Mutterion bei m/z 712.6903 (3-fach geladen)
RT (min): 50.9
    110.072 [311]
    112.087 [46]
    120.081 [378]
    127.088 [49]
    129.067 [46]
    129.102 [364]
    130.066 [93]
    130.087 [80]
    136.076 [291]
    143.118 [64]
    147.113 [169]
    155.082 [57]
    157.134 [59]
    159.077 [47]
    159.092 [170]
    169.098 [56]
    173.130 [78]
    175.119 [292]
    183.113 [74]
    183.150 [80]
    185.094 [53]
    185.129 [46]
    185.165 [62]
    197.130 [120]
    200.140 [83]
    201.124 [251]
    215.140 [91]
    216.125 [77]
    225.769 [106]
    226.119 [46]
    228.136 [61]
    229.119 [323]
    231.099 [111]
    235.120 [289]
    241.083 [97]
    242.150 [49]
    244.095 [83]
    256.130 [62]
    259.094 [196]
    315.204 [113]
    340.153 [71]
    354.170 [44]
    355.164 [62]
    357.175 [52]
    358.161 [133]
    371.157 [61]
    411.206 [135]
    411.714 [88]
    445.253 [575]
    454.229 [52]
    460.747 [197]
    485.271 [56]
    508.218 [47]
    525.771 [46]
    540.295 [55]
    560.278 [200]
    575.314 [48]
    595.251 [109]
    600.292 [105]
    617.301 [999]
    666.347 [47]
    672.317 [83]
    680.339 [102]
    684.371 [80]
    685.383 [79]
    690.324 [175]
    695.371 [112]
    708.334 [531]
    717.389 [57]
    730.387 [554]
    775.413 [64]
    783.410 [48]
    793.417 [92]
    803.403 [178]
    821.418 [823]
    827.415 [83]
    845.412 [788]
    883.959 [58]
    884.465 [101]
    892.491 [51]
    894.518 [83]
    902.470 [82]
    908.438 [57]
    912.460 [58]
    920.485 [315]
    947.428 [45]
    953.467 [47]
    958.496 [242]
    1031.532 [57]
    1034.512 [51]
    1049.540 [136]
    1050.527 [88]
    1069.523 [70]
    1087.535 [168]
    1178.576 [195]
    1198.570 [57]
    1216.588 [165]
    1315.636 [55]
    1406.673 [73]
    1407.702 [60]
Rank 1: HPSADSLLVEEIDLGDGNVR (99%)
Formula: C90H146N26O34
Theoretical neutral mass: 2135.0495 Da
Mass error: -0.2 ppm
Bonds covered: 14 of 19
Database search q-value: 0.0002
Ion assignments: y1 175.119 | y4 445.253 | y5 560.278 | y6 617.301 | y7 730.387 | y8 845.412 | y9 958.496 | y10 1087.535 | y11 1216.588 | b2 235.120 | b5 508.218 | b6 595.251 | b7 708.334 | b8 821.418 | b9 920.485 | b9²⁺ 460.747 | b10 1049.540 | b11 1178.576 | b13 1406.673 | y10-H2O 1069.523 | y11-H2O 1198.570 | b7-H2O 690.324 | b8-H2O 803.403 | b9-H2O 902.470 | a7 680.339 | a8 793.417 | a9 892.491 | int(SA) 159.077 | int(SL-CO) 173.130 | int(SL-H2O) 183.113 | int(PS) 185.094 | int(SL) 201.124 | int(VE) 229.119 | int(EE-CO) 231.099 | int(EE-H2O) 241.083 | int(PSA) 256.130 | int(EE) 259.094 | int(VEE-H2O) 340.153 | int(VEE) 358.161 | int(PSAD) 371.157 | imm H 110.072 | imm R-NH3 112.087

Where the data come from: Source species: Triticum aestivum. Recorded for this sample: material: protoplasts; genotype: transient expression of TaSGT1-GFP; treatment: bait TaSGT1-GFP; time: 16 h after transfection; extract: immunoprecipitation eluate. Proteolysis was carried out with trypsin. Ions fragmented via HCD.